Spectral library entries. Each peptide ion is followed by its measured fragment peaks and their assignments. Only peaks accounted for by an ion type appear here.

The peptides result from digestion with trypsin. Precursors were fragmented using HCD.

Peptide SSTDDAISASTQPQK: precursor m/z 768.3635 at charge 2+
129.103	95	y1-H2O
130.087	17	y1-NH3
147.113	26	y1
175.072	11	b2
258.112	10	b3-H2O
258.145	7	y2-NH3
302.100	8	internal DDA
332.111	18	internal TDD
372.226	100	y3
403.146	9	internal TDDA
488.166	10	b5-H2O
577.209	8	b6
688.363	15	y6
846.433	80	y8
959.516	22	y9
1260.614	9	y12
Estimated probability: 99%